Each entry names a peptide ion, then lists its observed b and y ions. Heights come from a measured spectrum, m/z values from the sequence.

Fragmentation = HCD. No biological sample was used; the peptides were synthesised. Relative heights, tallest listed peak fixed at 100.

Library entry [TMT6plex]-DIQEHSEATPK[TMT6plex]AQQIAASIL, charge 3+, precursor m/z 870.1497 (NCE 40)
x=132.102 y=5 (y1)
x=245.186 y=8 (y2)
x=345.197 y=52 (b1)
x=426.724 y=72 (b5^2+)
x=458.281 y=33 (b2)
x=470.240 y=51 (b6^2+)
x=534.762 y=50 (b7^2+)
x=570.280 y=42 (b8^2+)
x=586.340 y=60 (b3)
x=620.804 y=11 (b9^2+)
x=715.382 y=100 (b4)
x=843.493 y=5 (y8)
x=847.959 y=7 (b11^2+)
x=852.441 y=18 (b5)
x=939.473 y=8 (b6)
x=947.507 y=8 (b13^2+)
x=1011.536 y=8 (b14^2+)
x=1068.516 y=9 (b7)
x=1139.553 y=6 (b8)
x=1240.601 y=4 (b9)

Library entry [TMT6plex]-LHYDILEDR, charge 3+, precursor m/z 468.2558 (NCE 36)
x=175.119 y=39 (y1)
x=240.660 y=28 (b2^2+)
x=290.146 y=31 (y2)
x=322.192 y=4 (b3^2+)
x=343.254 y=62 (b1)
x=379.705 y=100 (b4^2+)
x=419.188 y=24 (y3)
x=436.247 y=3 (b5^2+)
x=480.313 y=80 (b2)
x=532.273 y=45 (y4)
x=645.357 y=36 (y5)
x=758.403 y=26 (b4)
x=760.384 y=34 (y6)
x=871.488 y=1 (b5)
x=923.447 y=7 (y7)

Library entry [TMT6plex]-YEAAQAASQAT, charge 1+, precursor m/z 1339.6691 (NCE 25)
x=393.234 y=10 (b1)
x=522.276 y=23 (b2)
x=548.267 y=1 (y6)
x=593.313 y=24 (b3)
x=664.350 y=40 (b4)
x=676.326 y=4 (y7)
x=747.363 y=2 (y8)
x=792.409 y=73 (b5)
x=818.400 y=2 (y9)
x=863.446 y=86 (b6)
x=934.483 y=100 (b7)
x=947.443 y=2 (y10)
x=1021.515 y=50 (b8)
x=1149.574 y=64 (b9)
x=1220.611 y=94 (b10)

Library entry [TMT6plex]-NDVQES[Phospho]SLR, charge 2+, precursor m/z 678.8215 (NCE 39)
x=175.119 y=73 (y1)
x=288.203 y=8 (y2)
x=344.213 y=18 (b1)
x=375.235 y=16 (y3)
x=459.240 y=100 (b2)
x=558.308 y=44 (b3)
x=686.367 y=40 (b4)
x=815.410 y=13 (b5)

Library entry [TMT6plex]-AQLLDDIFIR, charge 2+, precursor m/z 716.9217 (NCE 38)
x=175.119 y=73 (y1)
x=288.203 y=9 (y2)
x=301.207 y=36 (b1)
x=429.266 y=37 (b2)
x=435.271 y=9 (y3)
x=542.350 y=26 (b3)
x=548.355 y=100 (y4)
x=655.434 y=11 (b4)
x=663.382 y=43 (y5)
x=770.461 y=27 (b5)
x=778.409 y=6 (y6)
x=885.488 y=66 (b6)
x=891.493 y=8 (y7)
x=998.572 y=20 (b7)
x=1004.578 y=8 (y8)
x=1132.636 y=8 (y9)
x=1145.640 y=13 (b8)
x=1258.724 y=5 (b9)

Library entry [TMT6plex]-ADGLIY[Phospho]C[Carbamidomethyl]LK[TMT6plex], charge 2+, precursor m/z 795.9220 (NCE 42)
x=301.207 y=32 (b1)
x=376.276 y=70 (y1)
x=416.234 y=100 (b2)
x=473.256 y=48 (b3)
x=489.360 y=21 (y2)
x=586.340 y=76 (b4)
x=649.390 y=25 (y3)
x=699.424 y=40 (b5)
x=892.420 y=17 (y4)
x=942.453 y=9 (b6)
x=1005.504 y=6 (y5)
x=1102.484 y=5 (b7)
x=1118.588 y=2 (y6)
x=1175.610 y=11 (y7)
x=1215.568 y=2 (b8)
x=1290.637 y=2 (y8)

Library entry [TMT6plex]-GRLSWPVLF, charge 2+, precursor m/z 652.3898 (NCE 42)
x=166.086 y=9 (y1)
x=279.170 y=12 (y2)
x=287.192 y=2 (b1)
x=322.208 y=13 (b4^2+)
x=378.239 y=5 (y3)
x=415.248 y=24 (b5^2+)
x=443.293 y=6 (b2)
x=463.774 y=100 (b6^2+)
x=475.292 y=4 (y4)
x=513.308 y=36 (b7^2+)
x=569.850 y=6 (b8^2+)
x=643.409 y=10 (b4)
x=829.488 y=16 (b5)
x=926.541 y=5 (b6)
x=1025.609 y=9 (b7)

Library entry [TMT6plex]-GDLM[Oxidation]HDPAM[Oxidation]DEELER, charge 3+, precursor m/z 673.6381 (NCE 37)
x=175.119 y=54 (y1)
x=287.192 y=4 (b1)
x=304.162 y=7 (y2)
x=400.202 y=21 (b5^2+)
x=402.219 y=68 (b2)
x=417.246 y=14 (y3)
x=457.716 y=100 (b6^2+)
x=504.719 y=2 (y8^2+)
x=506.242 y=5 (b7^2+)
x=515.303 y=89 (b3)
x=541.761 y=4 (b8^2+)
x=546.288 y=16 (y4)
x=553.245 y=27 (y9^2+)
x=610.759 y=2 (y10^2+)
x=662.338 y=80 (b4)
x=672.792 y=4 (b10^2+)
x=675.331 y=46 (y5)
x=679.288 y=4 (y11^2+)
x=737.313 y=2 (b11^2+)
x=790.358 y=32 (y6)
x=799.397 y=5 (b5)
x=801.834 y=2 (b12^2+)
x=914.424 y=16 (b6)
x=937.393 y=20 (y7)
x=1008.430 y=14 (y8)
x=1105.483 y=52 (y9)
x=1220.510 y=7 (y10)

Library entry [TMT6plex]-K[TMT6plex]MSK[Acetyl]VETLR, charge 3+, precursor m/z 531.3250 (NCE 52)
x=175.119 y=100 (y1)
x=288.203 y=12 (y2)
x=294.218 y=10 (b1^2+)
x=359.738 y=8 (b2^2+)
x=389.251 y=34 (y3)
x=403.254 y=18 (b3^2+)
x=488.307 y=34 (b4^2+)
x=518.293 y=8 (y4)
x=537.841 y=8 (b5^2+)
x=587.428 y=7 (b1)
x=602.362 y=6 (b6^2+)
x=617.362 y=7 (y5)
x=718.469 y=3 (b2)
x=787.467 y=3 (y6)
x=805.501 y=3 (b3)
x=874.499 y=5 (y7)
x=1005.540 y=5 (y8)

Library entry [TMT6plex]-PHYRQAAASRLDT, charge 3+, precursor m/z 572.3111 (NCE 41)
x=120.066 y=16 (y1)
x=232.645 y=18 (b2^2+)
x=235.092 y=8 (y2)
x=314.176 y=8 (b3^2+)
x=392.227 y=59 (b4^2+)
x=456.256 y=14 (b5^2+)
x=464.282 y=100 (b2)
x=491.775 y=17 (b6^2+)
x=527.293 y=37 (b7^2+)
x=562.812 y=45 (b8^2+)
x=591.310 y=17 (y5)
x=606.328 y=36 (b9^2+)
x=627.345 y=24 (b3)
x=662.347 y=59 (y6)
x=694.855 y=12 (y12^2+)
x=733.384 y=40 (y7)
x=804.421 y=36 (y8)
x=932.480 y=26 (y9)